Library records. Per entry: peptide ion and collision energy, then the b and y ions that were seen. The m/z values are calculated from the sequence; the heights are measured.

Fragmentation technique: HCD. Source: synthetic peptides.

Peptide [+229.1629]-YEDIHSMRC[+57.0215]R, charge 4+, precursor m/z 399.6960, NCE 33
(423.695 m/z, 999) "y6++"
(637.303 m/z, 879) "b3"
(355.165 m/z, 629) "y5++"
(282.799 m/z, 509) "y6+++"
(522.276 m/z, 220) "b2"
(393.234 m/z, 210) "b1"
(320.494 m/z, 200) "y7+++"
(480.237 m/z, 120) "y7++"
(175.119 m/z, 110) "y1"
(537.750 m/z, 90) "y8++"
(602.271 m/z, 60) "y9++"
(750.387 m/z, 60) "b4"
(311.649 m/z, 40) "y4++"
(335.150 m/z, 40) "y2"
(709.323 m/z, 20) "y5"

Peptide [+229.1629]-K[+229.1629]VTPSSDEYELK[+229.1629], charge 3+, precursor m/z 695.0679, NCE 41
(587.348 m/z, 999) "b7++"
(376.276 m/z, 969) "y1"
(489.360 m/z, 769) "y2"
(394.276 m/z, 589) "b3++"
(618.402 m/z, 490) "y3"
(651.869 m/z, 490) "b8++"
(294.218 m/z, 440) "b1++"
(587.428 m/z, 410) "b1"
(343.752 m/z, 370) "b2++"
(781.466 m/z, 320) "y4"
(787.544 m/z, 250) "b3"
(686.497 m/z, 230) "b2"
(486.318 m/z, 210) "b5++"
(910.508 m/z, 210) "y5"
(1296.652 m/z, 170) "y9"
(1173.688 m/z, 160) "b7"
(733.401 m/z, 110) "b9++"
(797.922 m/z, 100) "b10++"
(529.834 m/z, 90) "b6++"
(1025.535 m/z, 90) "y6"
(1302.731 m/z, 90) "b8"
(1112.567 m/z, 70) "y7"
(1199.599 m/z, 60) "y8"
(1594.836 m/z, 50) "b10"
(442.802 m/z, 30) "b4++"
(971.629 m/z, 30) "b5"
(1496.768 m/z, 30) "y11"
(1397.700 m/z, 20) "y10"

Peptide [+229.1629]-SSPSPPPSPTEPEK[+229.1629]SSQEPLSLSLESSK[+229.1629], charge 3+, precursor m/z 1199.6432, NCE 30
(588.319 m/z, 999) "b4"
(404.234 m/z, 519) "b2"
(1289.751 m/z, 460) "y10"
(1152.639 m/z, 450) "y17++"
(1154.589 m/z, 370) "b18++"
(1720.917 m/z, 300) "y14"
(550.340 m/z, 270) "y3"
(1293.652 m/z, 260) "b11"
(879.498 m/z, 240) "y6"
(966.509 m/z, 230) "b8"
(317.202 m/z, 210) "b1"
(1164.610 m/z, 180) "b10"
(1316.210 m/z, 140) "y20++"
(1505.305 m/z, 140) "y24++"
(463.308 m/z, 130) "y2"
(679.382 m/z, 130) "y4"
(1079.615 m/z, 120) "y8"
(1090.068 m/z, 120) "b17++"
(376.276 m/z, 110) "y1"
(992.583 m/z, 110) "y7"
(1039.591 m/z, 100) "y15++"
(792.466 m/z, 90) "y5"
(939.006 m/z, 90) "b14++"
(1418.794 m/z, 90) "y11"
(1456.779 m/z, 90) "y23++"
(982.522 m/z, 80) "b15++"
(1408.252 m/z, 70) "y22++"
(685.372 m/z, 60) "b5"
(1026.038 m/z, 60) "b16++"
(1259.657 m/z, 60) "b20++"
(1303.173 m/z, 50) "b21++"
(1519.748 m/z, 50) "b13"
(782.425 m/z, 40) "b6"
(1546.853 m/z, 40) "y12"
(645.379 m/z, 30) "y10++"

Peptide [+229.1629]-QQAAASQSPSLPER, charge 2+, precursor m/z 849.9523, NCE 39
(358.229 m/z, 999) "b1"
(175.119 m/z, 696) "y1"
(486.287 m/z, 696) "b2"
(401.214 m/z, 545) "y3"
(628.362 m/z, 545) "b4"
(699.399 m/z, 545) "b5"
(557.324 m/z, 515) "b3"
(698.383 m/z, 394) "y6"
(1001.521 m/z, 363) "b8"
(786.431 m/z, 272) "b6"
(914.489 m/z, 272) "b7"
(785.415 m/z, 242) "y7"
(1142.580 m/z, 242) "y11"
(1000.506 m/z, 212) "y9"
(1213.617 m/z, 212) "y12"
(1071.543 m/z, 182) "y10"
(1341.676 m/z, 151) "y13"
(514.298 m/z, 121) "y4"
(913.474 m/z, 91) "y8"
(1185.606 m/z, 91) "b10"
(601.330 m/z, 61) "y5"
(1298.690 m/z, 61) "b11"
(304.162 m/z, 30) "y2"
(1524.786 m/z, 30) "b13"

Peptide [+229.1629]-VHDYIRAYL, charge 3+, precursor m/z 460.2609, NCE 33
(233.652 m/z, 999) "b2++"
(291.166 m/z, 929) "b3++"
(329.239 m/z, 809) "b1"
(635.388 m/z, 609) "y5"
(798.451 m/z, 509) "y6"
(581.324 m/z, 450) "b3"
(913.478 m/z, 420) "y7"
(522.303 m/z, 400) "y4"
(466.298 m/z, 310) "b2"
(507.290 m/z, 290) "b6++"
(624.340 m/z, 270) "b8++"
(542.809 m/z, 250) "b7++"
(132.102 m/z, 220) "y1"
(372.698 m/z, 180) "b4++"
(525.772 m/z, 70) "y8++"
(295.165 m/z, 60) "y2"
(744.388 m/z, 60) "b4"
(429.240 m/z, 30) "b5++"
(857.472 m/z, 10) "b5"

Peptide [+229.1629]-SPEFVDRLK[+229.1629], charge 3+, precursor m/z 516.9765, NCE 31
(323.234 m/z, 999) "y3++"
(503.816 m/z, 599) "y6++"
(543.298 m/z, 599) "b3"
(376.276 m/z, 400) "y1"
(489.360 m/z, 400) "y2"
(530.785 m/z, 400) "b7++"
(616.864 m/z, 400) "y8++"
(690.366 m/z, 400) "b4"
(904.461 m/z, 400) "b6"
(317.202 m/z, 200) "b1"

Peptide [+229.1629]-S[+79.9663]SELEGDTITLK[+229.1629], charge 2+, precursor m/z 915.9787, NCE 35
(376.276 m/z, 999) "y1"
(590.407 m/z, 569) "y3"
(804.539 m/z, 400) "y5"
(489.360 m/z, 370) "y2"
(976.588 m/z, 230) "y7"
(397.169 m/z, 210) "b1"
(613.243 m/z, 160) "b3"
(1105.630 m/z, 150) "y8"
(703.492 m/z, 130) "y4"
(1218.714 m/z, 80) "y9"
(726.327 m/z, 70) "b4"
(855.370 m/z, 70) "b5"
(1027.418 m/z, 70) "b7"
(919.566 m/z, 60) "y6"
(1434.789 m/z, 50) "y11"
(1347.757 m/z, 30) "y10"

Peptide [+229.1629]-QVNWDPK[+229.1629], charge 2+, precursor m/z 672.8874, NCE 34
(473.328 m/z, 999) "y2"
(872.446 m/z, 440) "b5"
(358.229 m/z, 160) "b1"
(457.297 m/z, 80) "b2"
(571.340 m/z, 60) "b3"
(376.276 m/z, 30) "y1"
(588.355 m/z, 30) "y3"
(757.419 m/z, 30) "b4"
(888.478 m/z, 30) "y5"
(987.546 m/z, 30) "y6"
(774.435 m/z, 20) "y4"

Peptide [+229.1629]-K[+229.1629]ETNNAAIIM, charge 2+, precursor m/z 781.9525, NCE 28
(650.885 m/z, 999) "b8++"
(594.343 m/z, 889) "b7++"
(707.427 m/z, 330) "b9++"
(558.824 m/z, 210) "b6++"
(263.142 m/z, 60) "y2"
(523.306 m/z, 60) "b5++"
(1187.678 m/z, 40) "b7"
(1300.763 m/z, 30) "b8"
(716.471 m/z, 20) "b2"
(587.428 m/z, 10) "b1"
(1116.641 m/z, 10) "b6"

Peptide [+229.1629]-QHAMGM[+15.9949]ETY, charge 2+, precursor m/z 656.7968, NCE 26
(515.736 m/z, 999) "b7++"
(566.260 m/z, 539) "b8++"
(451.215 m/z, 300) "b6++"
(901.422 m/z, 180) "b6"
(283.129 m/z, 170) "y2"
(1030.465 m/z, 170) "b7"
(495.288 m/z, 150) "b2"
(697.365 m/z, 90) "b4"
(182.081 m/z, 80) "y1"
(358.229 m/z, 30) "b1"
(377.697 m/z, 30) "b5++"
(412.171 m/z, 30) "y3"
(747.269 m/z, 30) "y6"
(754.387 m/z, 30) "b5"
(818.306 m/z, 20) "y7"
(955.365 m/z, 20) "y8"
(1131.512 m/z, 10) "b8"

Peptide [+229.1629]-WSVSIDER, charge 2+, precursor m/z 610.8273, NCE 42
(304.162 m/z, 999) "y2"
(175.119 m/z, 410) "y1"
(503.282 m/z, 170) "b2"
(689.382 m/z, 160) "b4"
(416.250 m/z, 130) "b1"
(602.350 m/z, 110) "b3"
(917.493 m/z, 100) "b6"
(805.405 m/z, 50) "y7"
(419.188 m/z, 20) "y3"
(619.305 m/z, 20) "y5"
(718.373 m/z, 20) "y6"
(802.466 m/z, 20) "b5"
(532.273 m/z, 10) "y4"

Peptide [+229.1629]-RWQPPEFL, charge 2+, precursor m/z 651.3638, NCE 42
(399.235 m/z, 999) "b4++"
(512.282 m/z, 709) "b6++"
(572.351 m/z, 559) "b2"
(386.271 m/z, 549) "b1"
(602.318 m/z, 539) "y5"
(700.409 m/z, 450) "b3"
(447.761 m/z, 410) "b5++"
(1023.557 m/z, 250) "b6"
(279.170 m/z, 240) "y2"
(132.102 m/z, 160) "y1"
(505.266 m/z, 160) "y4"
(585.817 m/z, 90) "b7++"

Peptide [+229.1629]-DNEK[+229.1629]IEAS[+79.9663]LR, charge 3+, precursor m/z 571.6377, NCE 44
(175.119 m/z, 999) "y1"
(473.274 m/z, 639) "b4++"
(594.337 m/z, 430) "b6++"
(345.197 m/z, 360) "b1"
(288.203 m/z, 290) "y2"
(529.816 m/z, 240) "b5++"
(588.283 m/z, 240) "b3"
(459.240 m/z, 120) "b2"
(629.856 m/z, 110) "b7++"